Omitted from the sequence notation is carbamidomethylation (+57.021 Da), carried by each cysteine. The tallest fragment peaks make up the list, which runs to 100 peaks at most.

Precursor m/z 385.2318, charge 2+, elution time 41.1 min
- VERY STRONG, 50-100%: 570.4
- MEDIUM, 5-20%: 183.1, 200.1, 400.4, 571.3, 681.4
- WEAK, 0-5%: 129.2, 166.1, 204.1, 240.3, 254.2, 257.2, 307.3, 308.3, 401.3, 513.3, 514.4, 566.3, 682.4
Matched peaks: y2 +GK 204.1 | y4 +PV 400.4 | y5 +L 513.3 | y6 +G 570.4 | b2 +AQ 200.1 | b6 566.3 | y1-18 129.2 | y7-17 681.4 | b2-17 183.1 | y4 isotope 401.3 | y5 isotope 514.4 | y6 isotope 571.3 | y7-17 isotope 682.4
Potential peptides: {"AQGLPVGK": "99%"}
Modifications: none
Error: -0.4 ppm
Matched intensity: 93%
Cleavages seen: 4 of 7
Protein match: Phosphoglycerate kinase (pgk, P62410)
Residues: 234-241
Precursor neutral mass: 768.449 Da
Order taken from the database: A1-Q2, P5-V6, G7-K8

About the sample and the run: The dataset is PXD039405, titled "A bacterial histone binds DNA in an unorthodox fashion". Recorded for this sample: organism: Bdellovibrio bacteriovorus; material: cells; extract: sucrose gradient top fraction (soluble cytosolic proteins); method: LTQ Orbitrap Velos, CID, 120 min stepped gradient. The proteins had been digested by trypsin. Frag. method: CID. Fragment m/z values are accurate only to about 0.5.